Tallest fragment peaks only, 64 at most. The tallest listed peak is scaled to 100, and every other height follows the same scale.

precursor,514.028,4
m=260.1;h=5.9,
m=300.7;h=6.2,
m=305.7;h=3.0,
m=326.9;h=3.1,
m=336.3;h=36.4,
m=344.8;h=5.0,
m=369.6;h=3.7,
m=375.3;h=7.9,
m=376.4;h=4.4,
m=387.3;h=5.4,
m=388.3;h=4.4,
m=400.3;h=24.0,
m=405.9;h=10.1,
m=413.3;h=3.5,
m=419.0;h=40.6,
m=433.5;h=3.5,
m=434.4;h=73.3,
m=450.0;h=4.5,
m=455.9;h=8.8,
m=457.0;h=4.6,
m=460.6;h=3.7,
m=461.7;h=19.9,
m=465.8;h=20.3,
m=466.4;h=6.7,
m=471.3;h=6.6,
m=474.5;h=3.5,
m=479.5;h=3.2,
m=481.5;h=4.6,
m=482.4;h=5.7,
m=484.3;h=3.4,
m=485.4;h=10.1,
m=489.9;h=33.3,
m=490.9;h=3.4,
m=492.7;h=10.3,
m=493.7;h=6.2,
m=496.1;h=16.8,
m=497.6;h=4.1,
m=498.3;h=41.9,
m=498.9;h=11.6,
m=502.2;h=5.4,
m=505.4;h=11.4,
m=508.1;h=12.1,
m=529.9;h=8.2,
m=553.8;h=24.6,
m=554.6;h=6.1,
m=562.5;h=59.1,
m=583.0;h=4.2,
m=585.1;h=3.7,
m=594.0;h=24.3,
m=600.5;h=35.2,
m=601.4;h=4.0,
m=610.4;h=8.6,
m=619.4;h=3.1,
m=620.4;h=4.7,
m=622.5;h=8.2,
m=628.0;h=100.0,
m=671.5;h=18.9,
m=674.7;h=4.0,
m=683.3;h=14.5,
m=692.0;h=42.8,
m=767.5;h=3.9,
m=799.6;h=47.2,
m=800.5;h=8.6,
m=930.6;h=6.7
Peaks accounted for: 400.3 -> b5^2, 405.9 -> y5^2, 419.0 -> y9^3, 434.4 -> y6^2, 461.7 -> y10^3, 471.3 -> b2, 485.4 -> y11^3, 498.3 -> y7^2, 529.9 -> b7^2, 562.5 -> y8^2, 594.0 -> b8^2, 600.5 -> b3, 601.4 -> b3 iso1, 622.5 -> b9^2, 628.0 -> y9^2, 671.5 -> b4, 692.0 -> y10^2, 799.6 -> b5, 800.5 -> b5 iso1, 930.6 -> b6
Putative peptide: (tmt)-LQEAQMQQGPEAHK(tmt)
Match probability: 0.99
Modified residues: a TMT 6/10/11-plex tag on the N-terminus and a TMT 6/10/11-plex tag on K14; Calculated mass: 2052.0828 Da; Protein: mRNA export factor GLE1 (GLE1, Q53GS7); Species: Homo sapiens; Precursor neutral mass: 2052.083 Da

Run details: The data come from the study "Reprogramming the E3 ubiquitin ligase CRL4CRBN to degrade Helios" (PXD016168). The sample comes from Homo sapiens. Recorded for this sample: run type: fraction series; strain: Jurkat; material: cells; health: T-cell acute lymphoblastic leukemia cell line; time: 4 hours; tmt channels: vehicle (DMSO) x3, ALV1 1 µM, ALV2 1 µM; fraction: 21. Peptides were generated by digestion with trypsin. Note that the data were acquired on Orbitrap Fusion Lumos with CID fragmentation. Fragments were measured at unit resolution, so match them within 0.5 m/z.